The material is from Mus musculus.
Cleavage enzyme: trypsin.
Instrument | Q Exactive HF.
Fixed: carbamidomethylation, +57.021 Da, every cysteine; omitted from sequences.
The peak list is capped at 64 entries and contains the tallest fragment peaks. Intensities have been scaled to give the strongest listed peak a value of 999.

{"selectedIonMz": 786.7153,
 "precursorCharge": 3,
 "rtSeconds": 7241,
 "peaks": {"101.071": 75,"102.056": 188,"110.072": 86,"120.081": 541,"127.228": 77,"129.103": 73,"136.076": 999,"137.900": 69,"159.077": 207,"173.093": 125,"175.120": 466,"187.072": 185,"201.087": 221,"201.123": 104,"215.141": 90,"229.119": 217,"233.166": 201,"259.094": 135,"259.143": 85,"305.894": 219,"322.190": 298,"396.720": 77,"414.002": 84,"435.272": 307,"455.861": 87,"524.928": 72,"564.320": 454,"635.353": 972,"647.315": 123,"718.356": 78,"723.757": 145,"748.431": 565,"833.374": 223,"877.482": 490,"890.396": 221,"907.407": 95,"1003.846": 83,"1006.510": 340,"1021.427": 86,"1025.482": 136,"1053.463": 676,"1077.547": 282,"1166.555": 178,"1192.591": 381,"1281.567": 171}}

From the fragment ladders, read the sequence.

Precursor m/z 786.7153 at 3+ works out to 2357.124 Da neutral mass.

The y series is read from the C-terminus and starts from water plus a proton (19.018):
y1 175.120: +156.102 = R
y2 322.190: +147.070 = F
y3 435.272: +113.082 = L/I
y4 564.320: +129.048 = E
y5 635.353: +71.033 = A
y6 748.431: +113.078 = L/I
y7 877.482: +129.051 = E
y8 1006.510: +129.028 = E
y9 1077.547: +71.037 = A
y10 1192.591: +115.044 = D
Subtract the last y ion from the whole peptide (MH+): 1165.54 = an unread stretch

b ladder as read from the N-terminus, with a proton (1.007) as the base:
b 647.315: +646.308 = an unread stretch
b 718.356: +71.041 = A
b 833.374: +115.018 = D
b 890.396: +57.022 = G
b 1053.463: +163.067 = Y
b 1166.555: +113.092 = L/I
b 1281.567: +115.012 = D

Sequence with mass gaps: {646.308}ADGYLDAEELAELFR. Each L may be isoleucine.

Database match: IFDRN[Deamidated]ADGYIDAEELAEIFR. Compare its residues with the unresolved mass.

646.308 Da is IFDRN[Deamidated], whose residues add up to 646.307.
Peptide mass: 2357.118 Da (calculated).

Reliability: 95%
Fragment annotation: 102.056 is imm. E; 120.081 is imm. F; 136.076 is imm. Y; 159.077 is int N[Deamidated]A-CO; 173.093 is int AE-CO; 175.120 is y1; 187.072 is int N[Deamidated]A; 201.087 is int AE; 201.123 is int ID-CO; 229.119 is int ID; 233.166 is a2; 259.094 is int EE; 322.190 is y2; 435.272 is y3; 564.320 is y4; 635.353 is y5; 647.315 is b5; 718.356 is b6; 748.431 is y6; 833.374 is b7; 877.482 is y7; 890.396 is b8; 1006.510 is y8; 1053.463 is b9; 1077.547 is y9; 1166.555 is b10; 1192.591 is y10; 1281.567 is b11